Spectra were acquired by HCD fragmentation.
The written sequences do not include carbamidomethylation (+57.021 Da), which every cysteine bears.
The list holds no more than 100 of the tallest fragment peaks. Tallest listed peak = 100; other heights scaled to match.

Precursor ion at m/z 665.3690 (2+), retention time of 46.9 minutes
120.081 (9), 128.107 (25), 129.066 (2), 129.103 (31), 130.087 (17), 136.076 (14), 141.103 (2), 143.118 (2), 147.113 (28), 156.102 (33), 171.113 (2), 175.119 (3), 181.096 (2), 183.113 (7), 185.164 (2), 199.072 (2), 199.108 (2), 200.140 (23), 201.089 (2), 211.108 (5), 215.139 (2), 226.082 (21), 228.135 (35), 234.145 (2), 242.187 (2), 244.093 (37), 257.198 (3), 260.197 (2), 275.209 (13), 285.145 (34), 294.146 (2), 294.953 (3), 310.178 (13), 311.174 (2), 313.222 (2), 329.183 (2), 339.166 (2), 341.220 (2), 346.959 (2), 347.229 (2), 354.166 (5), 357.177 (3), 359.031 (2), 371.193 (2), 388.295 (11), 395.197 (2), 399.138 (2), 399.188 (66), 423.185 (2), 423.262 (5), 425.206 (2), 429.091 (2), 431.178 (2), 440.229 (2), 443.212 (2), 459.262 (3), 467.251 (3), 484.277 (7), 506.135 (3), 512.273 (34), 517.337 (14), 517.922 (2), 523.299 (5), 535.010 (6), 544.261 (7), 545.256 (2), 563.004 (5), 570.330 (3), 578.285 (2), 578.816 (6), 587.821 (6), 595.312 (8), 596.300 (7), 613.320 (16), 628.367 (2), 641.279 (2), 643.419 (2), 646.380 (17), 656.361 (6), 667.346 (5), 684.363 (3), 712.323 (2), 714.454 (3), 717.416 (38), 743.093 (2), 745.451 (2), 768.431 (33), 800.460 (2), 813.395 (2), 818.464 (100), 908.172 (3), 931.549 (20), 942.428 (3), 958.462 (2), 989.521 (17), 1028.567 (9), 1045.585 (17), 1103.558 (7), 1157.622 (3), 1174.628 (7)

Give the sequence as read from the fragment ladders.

A precursor at m/z 665.3690 with charge 2+ means a neutral mass of 1328.723 Da.

y ladder, read from the C-terminal end, beginning with water plus a proton (19.018):
y1 147.113: +128.095 = K
y2 275.209: +128.096 = K
y3 388.295: +113.086 = L/I
y4 517.337: +129.042 = E
y5 646.380: +129.043 = E
y6 717.416: +71.036 = A
y7 818.464: +101.048 = T
y8 931.549: +113.085 = L/I
y9 1045.585: +114.036 = N
y10 1174.628: +129.043 = E
Spacing between the final y ion and MH+: 155.10 = L/I with the terminal +42.01

b ladder (N-terminus first), start = proton (1.007):
b1 156.102: +155.095 = L/I with the terminal +42.01
b2 285.145: +129.043 = E
b3 399.188: +114.043 = N
b4 512.273: +113.085 = L/I
b5 613.320: +101.047 = T
b6 684.363: +71.043 = A
b7 813.395: +129.032 = E

[Acetyl]-LENLTAEELKK matches; calculated mass 1328.719 Da. The mass differences alone cannot distinguish L from I.

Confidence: very strong, 99%
Assigned peaks: {"128.107": "a1", "129.103": "y1-H2O", "130.087": "y1-NH3", "147.113": "y1", "156.102": "b1", "200.140": "NL-CO internal", "201.089": "AE internal", "215.139": "LT internal", "226.082": "EN-H2O internal", "228.135": "NL internal", "242.187": "LK internal", "244.093": "EN internal", "257.198": "y2-H2O", "275.209": "y2", "285.145": "b2", "311.174": "NLT-H2O internal", "329.183": "NLT internal", "339.166": "ENL-H2O internal", "357.177": "ENL internal", "371.193": "a3", "388.295": "y3", "399.188": "b3", "431.178": "TAEE internal", "443.212": "AEEL internal", "484.277": "a4", "512.273": "b4", "517.337": "y4", "523.299": "y9 2+", "578.816": "y10-H2O 2+", "587.821": "y10 2+", "595.312": "b5-H2O", "596.300": "b5-NH3", "613.320": "b5", "628.367": "y5-H2O", "646.380": "y5", "656.361": "p-H2O 2+", "684.363": "b6", "717.416": "y6", "800.460": "y7-H2O", "813.395": "b7", "818.464": "y7", "931.549": "y8", "1028.567": "y9-NH3", "1045.585": "y9", "1174.628": "y10"}